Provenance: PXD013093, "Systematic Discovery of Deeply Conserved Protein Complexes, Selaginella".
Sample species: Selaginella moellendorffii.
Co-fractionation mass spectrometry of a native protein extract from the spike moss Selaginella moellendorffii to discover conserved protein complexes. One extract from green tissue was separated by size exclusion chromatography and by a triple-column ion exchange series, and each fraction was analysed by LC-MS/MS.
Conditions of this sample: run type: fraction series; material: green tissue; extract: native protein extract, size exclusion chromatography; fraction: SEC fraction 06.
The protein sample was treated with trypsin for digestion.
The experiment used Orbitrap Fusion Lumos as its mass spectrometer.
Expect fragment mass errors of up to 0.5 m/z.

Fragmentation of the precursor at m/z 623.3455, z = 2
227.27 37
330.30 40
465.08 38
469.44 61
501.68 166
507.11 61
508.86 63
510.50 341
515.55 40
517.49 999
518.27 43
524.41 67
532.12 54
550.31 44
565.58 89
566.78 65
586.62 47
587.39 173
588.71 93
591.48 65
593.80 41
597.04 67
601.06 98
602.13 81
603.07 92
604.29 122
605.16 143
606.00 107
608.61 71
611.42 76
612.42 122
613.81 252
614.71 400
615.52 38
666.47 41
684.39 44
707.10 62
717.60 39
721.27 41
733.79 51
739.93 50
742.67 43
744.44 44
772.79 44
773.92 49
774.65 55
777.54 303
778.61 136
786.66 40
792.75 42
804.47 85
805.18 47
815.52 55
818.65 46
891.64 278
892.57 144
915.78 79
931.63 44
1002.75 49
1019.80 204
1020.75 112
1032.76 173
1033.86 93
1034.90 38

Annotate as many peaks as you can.
565.58 [y5] | 777.54 [y7 +PD] | 891.64 [y8 +N] | 1019.80 [y9 +Q] | 510.50 [y9++] | 227.27 [b2 +LL] | 469.44 [b4 +QN] | 1002.75 [y9-NH3] | 614.71 [precursor-H2O++] | 778.61 [y7 iso1] | 892.57 [y8 iso1] | 1020.75 [y9 iso1]

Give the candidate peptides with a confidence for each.
LLQNPDSLFAK - 95%